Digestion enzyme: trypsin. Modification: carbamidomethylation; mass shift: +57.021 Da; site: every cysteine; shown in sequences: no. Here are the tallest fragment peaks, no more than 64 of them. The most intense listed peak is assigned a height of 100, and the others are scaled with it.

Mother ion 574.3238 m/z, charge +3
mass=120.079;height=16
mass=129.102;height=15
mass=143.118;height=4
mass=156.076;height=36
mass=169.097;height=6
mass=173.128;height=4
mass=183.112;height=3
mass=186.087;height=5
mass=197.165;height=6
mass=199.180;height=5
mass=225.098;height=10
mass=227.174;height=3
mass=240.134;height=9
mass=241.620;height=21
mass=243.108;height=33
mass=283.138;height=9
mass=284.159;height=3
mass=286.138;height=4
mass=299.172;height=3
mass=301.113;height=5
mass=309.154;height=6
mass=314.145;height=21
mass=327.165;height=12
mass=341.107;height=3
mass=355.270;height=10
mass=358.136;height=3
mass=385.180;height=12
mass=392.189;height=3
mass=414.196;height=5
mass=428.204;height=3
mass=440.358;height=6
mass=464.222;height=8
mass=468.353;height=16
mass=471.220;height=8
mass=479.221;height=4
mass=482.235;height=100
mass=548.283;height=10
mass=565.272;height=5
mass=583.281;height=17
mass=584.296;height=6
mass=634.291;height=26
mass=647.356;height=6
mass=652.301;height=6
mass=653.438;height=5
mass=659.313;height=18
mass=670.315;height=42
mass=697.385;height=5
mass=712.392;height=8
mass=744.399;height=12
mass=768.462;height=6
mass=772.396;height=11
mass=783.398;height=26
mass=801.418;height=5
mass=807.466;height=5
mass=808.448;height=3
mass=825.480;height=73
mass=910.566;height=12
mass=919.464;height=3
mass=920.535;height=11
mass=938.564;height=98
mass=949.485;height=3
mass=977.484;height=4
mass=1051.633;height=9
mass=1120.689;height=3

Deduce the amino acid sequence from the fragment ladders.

With a charge of 3+, the precursor at m/z 574.3238 amounts to 1719.950 Da as a neutral molecule.

The y series is read from the C-terminus and starts from water plus a proton (19.018):
y1 156.076: +137.058 = H
y2 243.108: +87.032 = S
y3 314.145: +71.037 = A
y4 385.180: +71.035 = A
y5 482.235: +97.055 = P
y6 583.281: +101.046 = T
y7 670.315: +87.034 = S
y8 783.398: +113.083 = L/I
Subtracting the last y ion from MH+: 937.56 = an unread stretch

b series, reading in from the N-terminus, initial value a proton (1.007):
b ion 355.270: +354.263 = an unread stretch
b ion 468.353: +113.083 = L/I
b ion 653.438: +185.085 = a gap that could be A + N, or G + Q
b ion 768.462: +115.024 = D
b ion 825.480: +57.018 = G
b ion 938.564: +113.084 = L/I

Reading, N- to C-terminus: [354.263]L[185.085]DGLLSTPAASH (unresolved stretches are given as masses). Each L may be isoleucine.

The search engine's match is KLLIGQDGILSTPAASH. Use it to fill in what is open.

- KLL: calculated 354.263, observed 354.263
- GQ: calculated 185.080, observed 185.085
Total: 1719.952 Da calculated, 1719.950 Da from the precursor.

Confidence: 99%
Fragment annotation: y1 156.076 | int(PA) 169.097 | int(GQ) 186.087 | int(LL-CO) 199.180 | y2-H2O 225.098 | int(LL) 227.174 | int(PAA) 240.134 | y5++ 241.620 | y2 243.108 | y6-H2O++ 283.138 | int(DGI) 286.138 | int(IGQ) 299.172 | int(GQD) 301.113 | y3 314.145 | int(PAAS) 327.165 | b3 355.270 | int(GQDG) 358.136 | y4 385.180 | int(IGQD) 414.196 | a4 440.358 | y5-H2O 464.222 | b4 468.353 | y5 482.235 | y6-H2O 565.272 | y6 583.281 | y7-H2O 652.301 | b6 653.438 | y7 670.315 | b7 768.462 | y8 783.398 | b8-H2O 807.466 | b8-NH3 808.448 | b8 825.480 | a9 910.566 | b9 938.564